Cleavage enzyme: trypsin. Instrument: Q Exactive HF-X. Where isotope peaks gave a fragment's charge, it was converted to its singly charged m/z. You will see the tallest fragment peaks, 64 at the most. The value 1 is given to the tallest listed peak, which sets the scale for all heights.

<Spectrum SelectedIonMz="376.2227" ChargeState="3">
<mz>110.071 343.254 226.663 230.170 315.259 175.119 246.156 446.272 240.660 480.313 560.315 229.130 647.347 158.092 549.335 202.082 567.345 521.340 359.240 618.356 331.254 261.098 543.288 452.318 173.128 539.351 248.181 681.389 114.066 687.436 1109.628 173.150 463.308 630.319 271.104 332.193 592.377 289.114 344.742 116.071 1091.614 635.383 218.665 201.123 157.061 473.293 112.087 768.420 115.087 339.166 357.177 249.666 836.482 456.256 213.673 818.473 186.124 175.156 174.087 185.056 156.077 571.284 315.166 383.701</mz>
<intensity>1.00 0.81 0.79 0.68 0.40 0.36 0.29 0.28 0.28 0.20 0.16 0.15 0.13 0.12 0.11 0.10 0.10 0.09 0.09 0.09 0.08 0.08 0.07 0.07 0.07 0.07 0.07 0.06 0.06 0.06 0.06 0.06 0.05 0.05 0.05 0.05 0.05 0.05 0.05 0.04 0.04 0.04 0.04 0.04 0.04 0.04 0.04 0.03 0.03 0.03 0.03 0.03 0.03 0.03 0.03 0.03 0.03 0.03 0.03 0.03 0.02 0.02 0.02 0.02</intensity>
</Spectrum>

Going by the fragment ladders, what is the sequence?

The precursor has m/z 376.2227 and charge 3+, which gives a neutral mass of 1125.646 Da.

y ions, from the C-terminus, starting at water plus a proton (19.018):
y1 175.119: +156.101 = R
y2 246.156: +71.037 = A
y3 359.240: +113.084 = L/I
y4 446.272: +87.032 = S
y5 560.315: +114.043 = N
y6 647.347: +87.032 = S
From the last y ion to the whole peptide (MH+): 479.31 = possibly H + L/I, after taking off the terminal +229.16

b ions read from the N-terminal end; the starting point is a proton (1.007):
b1 343.254: +342.247 = L/I with the terminal +229.16
b2 480.313: +137.059 = H
b3 567.345: +87.032 = S
b4 681.389: +114.044 = N
b5 768.420: +87.031 = S
From the last b ion to the whole peptide (MH+ - H2O): 340.22 = a stretch that the mass alone does not identify

The matched peptide is [TMT6plex]-LHSNSIAR, calculated mass 1125.646 Da. Note that the steps do not separate L from I.

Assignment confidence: very strong
Labelled peaks:
  110.071 immonium H
  112.087 immonium R-NH3
  158.092 y(1)-NH3
  173.128 int. SI-CO
  174.087 int. SN-CO
  175.119 y(1)
  201.123 int. SI
  202.082 int. SN
  229.130 y(2)-NH3
  230.170 tag ion
  240.660 b(2)^2
  246.156 y(2)
  271.104 int. SNS-H2O
  289.114 int. SNS
  315.166 int. NSI
  315.259 a(1)
  332.193 b(4)-H2O^2
  343.254 b(1)
  359.240 y(3)
  383.701 y(7)-H2O^2
  446.272 y(4)
  452.318 a(2)
  480.313 b(2)
  539.351 a(3)
  543.288 y(5)-NH3
  549.335 b(3)-H2O
  560.315 y(5)
  567.345 b(3)
  630.319 y(6)-NH3
  647.347 y(6)
  681.389 b(4)
  768.420 b(5)